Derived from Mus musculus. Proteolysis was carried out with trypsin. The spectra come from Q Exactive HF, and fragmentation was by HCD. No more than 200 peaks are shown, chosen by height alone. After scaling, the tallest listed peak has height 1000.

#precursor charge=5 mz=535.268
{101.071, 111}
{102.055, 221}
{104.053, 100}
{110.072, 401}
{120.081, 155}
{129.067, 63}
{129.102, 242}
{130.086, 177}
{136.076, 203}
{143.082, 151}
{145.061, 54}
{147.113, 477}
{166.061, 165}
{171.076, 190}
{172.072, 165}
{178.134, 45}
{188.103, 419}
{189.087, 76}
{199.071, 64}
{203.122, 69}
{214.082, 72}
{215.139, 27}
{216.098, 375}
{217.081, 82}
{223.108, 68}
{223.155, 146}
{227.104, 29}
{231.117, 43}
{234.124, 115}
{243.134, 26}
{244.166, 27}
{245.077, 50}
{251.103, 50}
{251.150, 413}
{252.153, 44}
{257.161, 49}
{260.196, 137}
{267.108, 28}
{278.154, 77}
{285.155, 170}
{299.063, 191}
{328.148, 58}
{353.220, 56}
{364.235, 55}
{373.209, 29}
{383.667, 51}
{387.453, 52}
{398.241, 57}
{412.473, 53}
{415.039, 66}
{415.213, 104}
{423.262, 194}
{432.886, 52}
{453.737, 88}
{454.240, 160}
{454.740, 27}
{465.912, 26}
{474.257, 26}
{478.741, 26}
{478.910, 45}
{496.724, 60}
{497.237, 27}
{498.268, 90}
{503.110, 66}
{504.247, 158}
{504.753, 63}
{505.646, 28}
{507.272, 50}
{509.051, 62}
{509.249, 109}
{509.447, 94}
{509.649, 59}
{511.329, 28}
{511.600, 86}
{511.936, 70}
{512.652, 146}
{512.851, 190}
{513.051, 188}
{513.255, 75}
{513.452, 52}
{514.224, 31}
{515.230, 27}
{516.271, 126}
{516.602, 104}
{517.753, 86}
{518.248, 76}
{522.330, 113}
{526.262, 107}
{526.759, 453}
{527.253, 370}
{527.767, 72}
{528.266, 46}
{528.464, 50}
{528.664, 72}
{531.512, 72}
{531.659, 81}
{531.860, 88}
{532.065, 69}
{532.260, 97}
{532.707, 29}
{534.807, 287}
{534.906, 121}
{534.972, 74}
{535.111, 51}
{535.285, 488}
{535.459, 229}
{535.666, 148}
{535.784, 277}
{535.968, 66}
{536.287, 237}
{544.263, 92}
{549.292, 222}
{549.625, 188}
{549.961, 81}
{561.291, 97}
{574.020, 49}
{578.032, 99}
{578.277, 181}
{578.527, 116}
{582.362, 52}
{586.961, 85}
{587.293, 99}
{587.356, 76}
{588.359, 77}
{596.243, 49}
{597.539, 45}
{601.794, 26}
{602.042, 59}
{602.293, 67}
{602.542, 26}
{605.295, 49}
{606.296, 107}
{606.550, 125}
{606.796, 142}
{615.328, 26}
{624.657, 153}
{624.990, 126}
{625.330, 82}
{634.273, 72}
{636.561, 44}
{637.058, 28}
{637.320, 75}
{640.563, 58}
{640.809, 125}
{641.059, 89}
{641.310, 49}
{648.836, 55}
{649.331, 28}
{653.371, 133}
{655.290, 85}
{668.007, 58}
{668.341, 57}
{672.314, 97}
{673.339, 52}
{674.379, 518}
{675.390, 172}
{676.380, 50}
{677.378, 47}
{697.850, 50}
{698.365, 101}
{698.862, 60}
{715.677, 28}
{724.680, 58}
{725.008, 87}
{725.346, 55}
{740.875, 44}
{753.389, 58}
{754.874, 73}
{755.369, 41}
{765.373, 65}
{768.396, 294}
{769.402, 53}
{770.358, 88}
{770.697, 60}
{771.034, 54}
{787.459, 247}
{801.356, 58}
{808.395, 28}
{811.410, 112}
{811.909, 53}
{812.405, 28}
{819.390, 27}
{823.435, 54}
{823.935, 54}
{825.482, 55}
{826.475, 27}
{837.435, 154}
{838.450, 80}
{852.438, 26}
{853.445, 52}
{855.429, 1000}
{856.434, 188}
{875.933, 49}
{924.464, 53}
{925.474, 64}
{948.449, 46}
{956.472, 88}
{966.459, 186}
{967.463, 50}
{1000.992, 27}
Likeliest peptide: LHIHFDRIDRNEVPEEQEHMK
Estimated confidence: 0.99
Also possible: none
Elemental formula: C115H178N36O36S; Monoisotopic mass: 2671.2925 Da; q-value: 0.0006; Protein match: 1-acyl-sn-glycerol-3-phosphate acyltransferase epsilon (Agpat5, Q9D1E8); Protein positions: 259-279; Protein's organism: Mus musculus; Measured neutral mass: 2671.304 Da; Stretches of unproven order: F5-D6, R7-D9, R10-E12, P14-E15
Ions assigned:
101.071 imm. Q
102.055 imm. E
104.053 imm. M
110.072 imm. H
120.081 imm. F
129.102 y1-H2O
130.086 y1-NH3
147.113 y1
223.155 a2
251.150 b2
252.153 b2 iso1
278.154 y2
328.148 y5-NH3^2
364.235 b3
415.213 y3
509.249 y12^3
512.652 y20^5
512.851 y20^5 iso1
513.051 y20^5 iso2
513.255 y20^5 iso3
514.224 y8^2
516.271 b12^3
516.602 b12^3 iso1
531.659 p-H2O^5
531.860 p-NH3^5
532.065 p-NH3^5 iso1
532.260 p-NH3^5 iso2
544.263 y4
549.292 b13^3
549.625 b13^3 iso1
549.961 b13^3 iso2
624.657 b15^3
624.990 b15^3 iso1
625.330 b15^3 iso2
637.320 y15^3
655.290 y5-NH3
672.314 y5
724.680 y17^3
725.008 y17^3 iso1
725.346 y17^3 iso2
770.358 y18^3
770.697 y18^3 iso1
771.034 y18^3 iso2
801.356 y6
823.435 b13^2
823.935 b13^2 iso1
1000.992 b16^2
Apparently also in the isolation window: NTSDMVYLK/2 at m/z 535.76, with b2 216.098, y2 260.196, y3 423.262, y4 522.330, y5 653.371, y6 768.396, y7 855.429, y8 956.472